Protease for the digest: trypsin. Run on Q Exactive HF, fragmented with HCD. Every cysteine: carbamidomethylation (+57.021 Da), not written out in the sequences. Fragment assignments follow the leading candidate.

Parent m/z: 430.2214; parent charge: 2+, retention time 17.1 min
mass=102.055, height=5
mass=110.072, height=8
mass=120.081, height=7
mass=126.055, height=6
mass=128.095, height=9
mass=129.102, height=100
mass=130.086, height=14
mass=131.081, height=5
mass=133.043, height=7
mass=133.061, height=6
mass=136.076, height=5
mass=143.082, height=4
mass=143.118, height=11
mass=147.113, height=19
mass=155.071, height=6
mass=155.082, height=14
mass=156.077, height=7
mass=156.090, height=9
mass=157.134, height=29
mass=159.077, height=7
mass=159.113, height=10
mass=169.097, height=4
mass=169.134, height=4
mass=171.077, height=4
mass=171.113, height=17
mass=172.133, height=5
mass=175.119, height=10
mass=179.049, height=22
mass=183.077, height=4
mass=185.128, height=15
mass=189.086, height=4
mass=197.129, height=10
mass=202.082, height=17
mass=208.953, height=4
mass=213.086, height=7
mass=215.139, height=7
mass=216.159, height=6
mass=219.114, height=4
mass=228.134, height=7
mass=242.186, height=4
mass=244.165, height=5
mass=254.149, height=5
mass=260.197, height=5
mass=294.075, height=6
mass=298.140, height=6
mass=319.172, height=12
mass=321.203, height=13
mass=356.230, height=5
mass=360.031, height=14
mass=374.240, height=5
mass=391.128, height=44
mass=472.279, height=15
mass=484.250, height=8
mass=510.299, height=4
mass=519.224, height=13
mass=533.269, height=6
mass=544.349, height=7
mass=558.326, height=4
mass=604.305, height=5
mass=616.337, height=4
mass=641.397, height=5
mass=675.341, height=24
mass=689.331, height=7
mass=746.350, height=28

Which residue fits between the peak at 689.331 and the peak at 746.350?
Between the peaks lies a gap of 57.019, matching glycine (G), for which the residue mass is 57.021.

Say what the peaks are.
133.043: Imm-C(cam), 143.118: a(2), 171.113: b(2), 179.049: y(1), 228.134: b(3), 294.075: y(2), 356.230: int. GGLK, 391.128: y(3), 519.224: y(4), 689.331: y(6), 746.350: y(7)

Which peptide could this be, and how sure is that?
1) LGGLKPDC	high

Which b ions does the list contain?
b2 and b3.

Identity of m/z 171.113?
The ion observed at m/z 171.113 is b(2). It represents the first 2 residues (LG), charge 1+.

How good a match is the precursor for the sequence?
Theory gives m/z 430.2207; the error is then +1.5 ppm.